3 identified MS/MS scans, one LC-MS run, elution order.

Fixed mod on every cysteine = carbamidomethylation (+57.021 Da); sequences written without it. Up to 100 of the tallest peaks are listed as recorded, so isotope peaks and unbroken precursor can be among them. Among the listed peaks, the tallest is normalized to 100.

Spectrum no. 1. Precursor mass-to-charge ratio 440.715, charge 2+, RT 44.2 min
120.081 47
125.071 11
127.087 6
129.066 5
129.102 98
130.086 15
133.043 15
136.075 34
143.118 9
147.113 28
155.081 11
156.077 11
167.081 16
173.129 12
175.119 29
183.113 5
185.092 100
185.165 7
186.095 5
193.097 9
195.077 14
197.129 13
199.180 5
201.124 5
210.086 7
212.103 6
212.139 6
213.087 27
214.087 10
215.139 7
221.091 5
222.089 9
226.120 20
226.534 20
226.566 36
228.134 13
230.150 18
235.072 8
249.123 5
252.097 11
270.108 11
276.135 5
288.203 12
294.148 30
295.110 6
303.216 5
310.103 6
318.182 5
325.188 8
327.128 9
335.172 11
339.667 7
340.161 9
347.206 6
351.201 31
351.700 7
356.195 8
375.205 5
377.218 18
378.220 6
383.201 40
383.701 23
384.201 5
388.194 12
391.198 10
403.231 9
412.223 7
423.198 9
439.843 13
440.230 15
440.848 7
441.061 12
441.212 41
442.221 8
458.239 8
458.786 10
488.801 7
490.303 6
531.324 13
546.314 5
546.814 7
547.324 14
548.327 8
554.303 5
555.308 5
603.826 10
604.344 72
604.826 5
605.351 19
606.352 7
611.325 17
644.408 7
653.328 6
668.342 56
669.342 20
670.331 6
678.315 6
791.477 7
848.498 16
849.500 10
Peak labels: y(1)+ +K 147.113; y(2)+ +M(ox) 294.148; y(4)+ +LF 554.303; y(5)+ +G 611.325; y(6)+ +G 668.342; y(7)++ +P 383.201; b(2)+ +DP 213.087; b(3)+ +G 270.108; b(4)+ +G 327.128; y(1)-H2O+ 129.102; y(1)-NH3+ 130.086; y(2)-CH4SO+ 230.150; y(2)-H2O+ 276.135; y(3)-CH4SO+ 377.218; y(4)-CH4SO+ 490.303; y(5)-CH4SO+ 547.324; y(6)-CH4SO+ 604.344; y(7)-CH4SO++ 351.201; b(2)-H2O+ 195.077; b(3)-H2O+ 252.097; a(2)+ 185.092; internal-PGG 212.103; internal-GGL 228.134; internal-GLF 318.182; internal-PGGL 325.188; imm(F) 120.081; a(2)+ isotope 186.095; y(7)-CH4SO++ isotope 351.700; y(3)-CH4SO+ isotope 378.220; y(7)++ isotope 383.701; y(7)++ 2nd isotope 384.201; y(5)-CH4SO+ isotope 548.327; y(6)-CH4SO+ isotope 605.351; y(6)-CH4SO+ 2nd isotope 606.352; y(6)+ isotope 669.342
Putative IDs:
#1 DPGGLFM(ox)K [confident]
Bonds covered: 6 of 7 | Protein's organism: Fervidobacterium changbaicum | Observed mass: 879.415 Da | Order not fixed by the main ion series: L5-F6

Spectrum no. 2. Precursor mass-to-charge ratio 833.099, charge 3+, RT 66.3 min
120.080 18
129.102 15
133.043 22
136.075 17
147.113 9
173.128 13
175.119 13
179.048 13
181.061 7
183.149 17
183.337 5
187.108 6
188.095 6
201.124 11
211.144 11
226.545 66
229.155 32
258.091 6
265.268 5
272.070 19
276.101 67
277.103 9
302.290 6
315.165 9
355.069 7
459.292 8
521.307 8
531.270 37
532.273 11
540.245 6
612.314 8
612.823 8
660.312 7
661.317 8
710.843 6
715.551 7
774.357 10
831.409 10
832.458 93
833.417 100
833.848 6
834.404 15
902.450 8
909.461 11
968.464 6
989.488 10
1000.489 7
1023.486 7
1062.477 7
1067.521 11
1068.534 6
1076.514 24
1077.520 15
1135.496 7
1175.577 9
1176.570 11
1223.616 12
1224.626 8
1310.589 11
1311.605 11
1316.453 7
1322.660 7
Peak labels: y(1)+ +K 147.113; y(4)+ +LAQ 459.292; y(7)+ +NEE 831.409; y(8)+ +A 902.450; y(9)+ +S 989.488; y(10)+ +S 1076.514; y(11)+ +V 1175.577; b(2)+ +SI 201.124; b(3)+ +N 315.165; b(9)+ 968.464; b(10)+ +V 1067.521; b(12)+ +VG 1223.616; b(12)++ 612.314; y(1)-H2O+ 129.102; a(2)+ 173.128; b(10)+ isotope 1068.534; y(10)+ isotope 1077.520; b(12)+ isotope 1224.626
Putative IDs:
#1 SINPSKPDEVVGVVSSANEELAQK [confident]
Bonds covered: 12 of 23 | Protein's organism: Fervidobacterium changbaicum | Observed mass: 2496.275 Da | Order not fixed by the main ion series: S1-I2, P4-E9, V11-G12, N18-E20, L21-Q23

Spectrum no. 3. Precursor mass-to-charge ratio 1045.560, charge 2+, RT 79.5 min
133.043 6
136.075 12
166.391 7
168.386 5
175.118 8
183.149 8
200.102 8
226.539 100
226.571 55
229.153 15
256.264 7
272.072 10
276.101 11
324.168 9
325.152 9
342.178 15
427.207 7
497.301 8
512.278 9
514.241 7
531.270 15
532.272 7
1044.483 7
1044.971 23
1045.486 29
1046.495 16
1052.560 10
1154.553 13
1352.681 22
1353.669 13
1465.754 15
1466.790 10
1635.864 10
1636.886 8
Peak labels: y(10)+ 1052.560; y(14)+ 1352.681; y(15)+ +I 1465.754; y(17)+ +GI 1635.864; b(2)+ +QA 200.102; b(4)+ +AA 342.178; b(6)+ +IG 512.278; b(4)-H2O+ 324.168; b(4)-NH3+ 325.152; imm(Y) 136.075
Putative IDs:
#1 QAAAIGIIGGADGPTSIYVSTK [probable]
Bonds covered: 7 of 21 | Protein's organism: Fervidobacterium changbaicum | Observed mass: 2089.105 Da | Order not fixed by the main ion series: Q1-A2, G9-D12, G13-K22

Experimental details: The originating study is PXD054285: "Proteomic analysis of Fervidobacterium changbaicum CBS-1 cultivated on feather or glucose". The sample originates from Fervidobacterium changbaicum. Comparative shotgun proteomics of the thermophilic bacterium Fervidobacterium changbaicum CBS-1 grown anaerobically on chicken feather or glucose as sole carbon source. Cellular proteome and exoproteome were analysed to find enzymes involved in feather keratin degradation. Sample conditions: strain: CBS-1; genome: CP026721. Digestion: trypsin. What were the spectra measured on? Orbitrap Exploris 480.